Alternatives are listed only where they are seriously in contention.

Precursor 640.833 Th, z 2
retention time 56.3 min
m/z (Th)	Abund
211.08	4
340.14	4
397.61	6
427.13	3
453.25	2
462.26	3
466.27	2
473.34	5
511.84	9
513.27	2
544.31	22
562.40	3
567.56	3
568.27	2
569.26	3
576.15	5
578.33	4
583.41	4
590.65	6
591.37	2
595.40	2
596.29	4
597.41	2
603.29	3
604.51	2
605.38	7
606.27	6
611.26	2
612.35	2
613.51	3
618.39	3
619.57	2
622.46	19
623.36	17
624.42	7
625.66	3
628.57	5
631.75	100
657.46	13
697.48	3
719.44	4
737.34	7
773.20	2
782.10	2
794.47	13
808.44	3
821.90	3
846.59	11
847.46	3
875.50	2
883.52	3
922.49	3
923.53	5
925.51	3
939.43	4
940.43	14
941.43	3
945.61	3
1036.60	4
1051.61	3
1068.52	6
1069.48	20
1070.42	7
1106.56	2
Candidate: EEVEHIANLAR
Est. probability: 0.99
Mods: none | Formula: C54H89N17O19 | Backbone bonds with an ion: 8 of 10 | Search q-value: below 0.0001 | Source protein: Aspartyl/glutamyl-tRNA(Asn/Gln) amidotransferase subunit C (gatC, A6QIC9) | Protein positions: 7-17 | Measured neutral mass: 1279.651 Da
Fragment assignments:
* 340.14 = b3-H2O+
* 473.34 = y4+
* 511.84 = y9++
* 544.31 = y5+
* 596.29 = a5+
* 631.75 = precursor-H2O++
* 657.46 = y6+
* 719.44 = b6-H2O+
* 737.34 = b6+
* 794.47 = y7+
* 808.44 = b7+
* 922.49 = b8+
* 923.53 = y8+
* 1106.56 = b10+

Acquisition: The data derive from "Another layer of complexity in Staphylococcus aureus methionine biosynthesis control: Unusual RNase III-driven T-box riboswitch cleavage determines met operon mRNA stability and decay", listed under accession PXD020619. Derived from Staphylococcus aureus subsp. aureus str. Newman. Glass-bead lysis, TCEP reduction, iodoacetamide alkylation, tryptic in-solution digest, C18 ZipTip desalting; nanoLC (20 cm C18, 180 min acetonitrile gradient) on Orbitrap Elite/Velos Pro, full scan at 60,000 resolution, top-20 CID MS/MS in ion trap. Enzyme: trypsin. Precursors were fragmented using CID. The fragment scans are low resolution (about ±0.5 m/z).